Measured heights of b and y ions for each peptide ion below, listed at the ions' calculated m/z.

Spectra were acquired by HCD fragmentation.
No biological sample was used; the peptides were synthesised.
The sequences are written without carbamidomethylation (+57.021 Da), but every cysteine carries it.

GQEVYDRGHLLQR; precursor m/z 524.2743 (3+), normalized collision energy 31
175.1190  233 y1
186.0873  209 b2
315.1299  71 b3
416.2616  60 y3
440.2672  135 y7^2
497.7807  79 y8^2
529.3456  68 y4
579.3123  485 y9^2
628.8466  561 y10^2
693.3679  999 y11^2

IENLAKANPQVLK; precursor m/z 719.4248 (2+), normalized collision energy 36
147.1128  366 y1
243.1339  771 b2
260.1969  392 y2
357.1768  999 b3
359.2653  192 y3
427.7402  21 b8^2
449.2794  40 y8^2
470.2609  134 b4
476.2665  57 b9^2
487.3239  31 y4
540.2958  70 b10^2
541.2980  87 b5
584.3766  659 y5
589.8300  23 b11^2
598.3615  96 y11^2
662.8828  87 y12^2
669.3930  21 b6
698.4196  203 y6
740.4301  101 b7
769.4567  440 y7
854.4730  249 b8
897.5516  389 y8
968.5887  519 y9
1079.5844  94 b10
1081.6729  100 y10
1178.6528  78 b11
1195.7157  101 y11

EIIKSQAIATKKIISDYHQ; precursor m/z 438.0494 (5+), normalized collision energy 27
147.0764  484 y1
224.1030  24 y3^2
243.1339  40 b2
284.1353  203 y2
325.1324  41 y5^2
411.5593  59 y10^3
435.2383  132 y11^3
437.9380  46 b12^3
447.1987  400 y3
472.9330  113 y12^3
496.6121  234 y13^3
502.2640  77 y8^2
528.3084  324 b10^2
539.2983  60 y14^3
562.2256  189 y4
566.3115  165 y9^2
568.3090  566 y15^3
611.0073  455 y16^3
616.8353  320 y10^2
649.2576  612 y5
652.3539  999 y11^2
708.8959  195 y12^2
744.4145  223 y13^2
762.3417  234 y6
875.4258  175 y7
1003.5208  106 y8

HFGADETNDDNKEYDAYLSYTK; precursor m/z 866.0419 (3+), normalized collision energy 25
147.1128  107 y1
248.1605  209 y2
285.1346  889 b2
342.1561  44 b3
411.2238  110 y3
413.1932  56 b4
498.2558  214 y4
528.2201  146 b5
611.3399  85 y5
657.2627  71 b6
690.8377  132 y11^2
737.2975  303 b13^2
747.8592  337 y12^2
758.3104  71 b7
774.4033  115 y6
805.3727  150 y13^2
818.8292  133 b14^2
845.4404  268 y7
872.3533  73 b8
876.3426  332 b15^2
911.8612  82 b16^2
960.4673  183 y8
970.4315  76 y16^2
987.3802  151 b9
993.3928  106 b17^2
1034.9528  90 y17^2
1049.9348  42 b18^2
1092.4662  87 y18^2
1093.4509  93 b19^2
1102.4072  274 b10
1123.5306  329 y9
1127.9847  59 y19^2
1156.4955  999 y20^2
1216.4502  160 b11
1225.5063  37 b21^2
1230.0297  391 y21^2
1252.5732  339 y10

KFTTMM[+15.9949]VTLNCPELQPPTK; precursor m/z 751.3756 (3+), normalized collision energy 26
147.1128  56 y1
345.2133  30 y3
378.6746  35 b6^2
442.2660  587 y4
455.2556  454 y8^2
478.7326  51 b8^2
535.2710  170 y9^2
535.2747  170 b9^2
570.3246  38 y5
592.2924  114 y10^2
592.2961  114 b10^2
609.3065  38 b5
672.3115  348 b11^2
683.4086  102 y6
756.3419  93 b6
812.4512  109 y7
855.4103  155 b7
887.9305  34 y15^2
905.9305  36 b15^2
909.5040  999 y8
938.4543  109 y16^2
956.4580  157 b8
988.9781  40 y17^2
1069.5347  217 y9
1069.5420  217 b9
1183.5776  269 y10
1183.5850  269 b10
1343.6156  82 b11

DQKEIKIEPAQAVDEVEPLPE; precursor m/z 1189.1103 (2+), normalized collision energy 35
148.0604  9 y1
244.0928  39 b2
245.1132  999 y2
358.1973  37 y3
372.1878  18 b3
455.2500  75 y4
501.2303  78 b4
584.2926  17 y5
614.3144  76 b5
640.8459  16 b11^2
676.3644  35 b12^2
725.8986  24 b13^2
742.4094  22 b6
783.4121  46 b14^2
847.9334  37 b15^2
855.4935  50 b7
897.4677  12 b16^2
961.9889  12 b17^2
984.5360  78 b8
1010.5153  8 b18^2
1067.5675  5 y19^2
1081.5887  14 b9
1131.5968  4 y20^2
1152.6259  11 b10
1280.6844  13 b11
1351.7216  8 b12
1450.7900  3 b13

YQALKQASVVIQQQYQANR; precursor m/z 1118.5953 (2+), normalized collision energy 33
175.1190  70 y1
289.1619  54 y2
292.1292  542 b2
360.1990  88 y3
363.1663  999 b3
476.2504  180 b4
488.2576  110 y4
604.3453  42 b5
651.3209  134 y5
732.4039  251 b6
779.3795  122 y6
803.4410  161 b7
880.9738  174 y15^2
890.4730  77 b8
907.4380  203 y7
937.5157  47 y16^2
973.0343  95 y17^2
989.5414  104 b9
1035.4966  430 y8
1088.6099  70 b10
1148.5807  451 y9
1201.6940  56 b11
1247.6492  484 y10
1329.7526  21 b12
1346.7175  191 y11
1433.7495  377 y12
1504.7866  400 y13
1632.8452  305 y14
1760.9402  65 y15

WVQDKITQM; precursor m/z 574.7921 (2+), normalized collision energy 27
150.0583  306 y1
278.1169  156 y2
286.1550  387 b2
379.1646  88 y3
414.2136  64 b3
432.2182  79 y7^2
436.2372  39 b7^2
500.2665  107 b8^2
620.3436  61 y5
735.3705  313 y6
770.4196  132 b6
863.4291  999 y7
871.4672  625 b7
962.4976  237 y8
999.5258  120 b8

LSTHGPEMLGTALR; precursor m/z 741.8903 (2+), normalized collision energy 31
175.1190  118 y1
201.1234  23 b2
359.2401  18 y3
439.2299  175 b4
496.2514  158 b5
517.3093  81 y5
591.3084  605 y11^2
630.3933  52 y6
641.8323  224 y12^2
685.3483  117 y13^2
722.3468  19 b7
761.4338  93 y7
853.3873  17 b8
966.4713  22 b9
987.5292  557 y9
1044.5507  999 y10
1181.6095  63 y11
1308.6616  54 b13

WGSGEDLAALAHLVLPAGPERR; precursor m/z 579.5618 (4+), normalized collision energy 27
166.1137  113 y2^2
175.1190  60 y1
244.1080  222 b2
331.1401  101 b3
391.7170  60 y7^2
415.5789  78 y11^3
448.2591  74 y8^2
476.9526  65 y13^3
497.7932  168 y9^2
500.6317  244 y14^3
524.3107  304 y15^3
554.3353  163 y10^2
562.0054  321 y16^3
600.3477  690 y17^3
622.8647  402 y11^2
658.3833  316 y12^2
662.3691  446 y19^3
685.3740  85 y6
691.3798  785 y20^3
710.3869  999 y21^3
714.9254  426 y13^2
750.4439  582 y14^2
785.9625  691 y15^2
842.5045  172 y16^2
900.0179  253 y17^2
993.0500  85 y19^2

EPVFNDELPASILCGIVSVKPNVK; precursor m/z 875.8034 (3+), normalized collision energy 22
147.1128  13 y1
227.1026  14 b2
326.1711  32 b3
386.2398  16 y7^2
435.7740  30 y8^2
457.2769  69 y4
473.2395  32 b4
492.3160  8 y9^2
520.8268  22 y10^2
585.3719  40 y5
587.2824  12 b5
600.8421  26 y11^2
657.3841  40 y12^2
684.4403  16 y6
702.3093  16 b6
757.4421  36 y14^2
771.4723  49 y7
792.9608  12 y15^2
831.3519  13 b7
841.4871  999 y16^2
898.0291  256 y17^2
944.4360  35 b8
962.5504  145 y18^2
1020.0639  204 y19^2
1077.0853  217 y20^2
1150.6196  81 y21^2
1200.1538  23 y22^2
1200.6769  43 y11
1313.7610  10 y12
1425.7261  5 b13